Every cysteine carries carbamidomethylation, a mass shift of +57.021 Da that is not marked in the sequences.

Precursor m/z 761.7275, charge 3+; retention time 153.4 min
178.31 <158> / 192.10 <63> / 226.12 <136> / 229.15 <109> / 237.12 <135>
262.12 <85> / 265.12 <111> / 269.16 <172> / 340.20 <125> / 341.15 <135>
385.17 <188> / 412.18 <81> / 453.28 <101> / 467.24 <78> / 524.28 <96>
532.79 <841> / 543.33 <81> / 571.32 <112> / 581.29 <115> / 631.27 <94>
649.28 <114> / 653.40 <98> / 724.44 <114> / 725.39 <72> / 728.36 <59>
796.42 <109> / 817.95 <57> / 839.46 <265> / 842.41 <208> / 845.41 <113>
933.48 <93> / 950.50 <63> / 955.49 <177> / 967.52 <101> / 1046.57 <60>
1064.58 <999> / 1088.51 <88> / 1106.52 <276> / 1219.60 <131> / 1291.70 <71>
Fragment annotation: 1064.58 (y10), 532.79 (y10²⁺), 1106.52 (b11), 839.46 (y8), 385.17 (PTGE internal), 269.16 (y2), 226.12 (PQ internal), 237.12 (a2), 341.15 (PQN[Deamidated] internal), 1219.60 (b12), 340.20 (y3), 581.29 (PTGEPV internal), 649.28 (b6), 724.44 (y7), 845.41 (b8), 571.32 (PVFGGL internal), 265.12 (b2), 967.52 (y9), 453.28 (y4), 653.40 (y6), 524.28 (y10-NH3²⁺), 631.27 (b6-H2O), 1088.51 (b11-H2O), 262.12 (FGG internal), 412.18 (PQN[Deamidated]A internal), 1291.70 (y13), 950.50 (y9-NH3), 1046.57 (y10-H2O), 817.95 (y16²⁺)
Suggested sequence: YTPTGEPVFGGLPQN[Deamidated]ASLIAHL - 99%
Modified residues: deamidation on N15
Molecular formula: C105H159N25O32
Precursor error: +1.0 ppm
Matched intensity: 81%
Observed mass: 2282.161 Da
Order taken from the database: Y1-T2, P3-E6, P7-V8, S17-L18, H21-L22

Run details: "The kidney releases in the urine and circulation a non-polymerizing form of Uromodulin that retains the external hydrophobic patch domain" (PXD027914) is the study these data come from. Biological source: Homo sapiens. Protein digestion was performed with chymotrypsin. These are HCD spectra.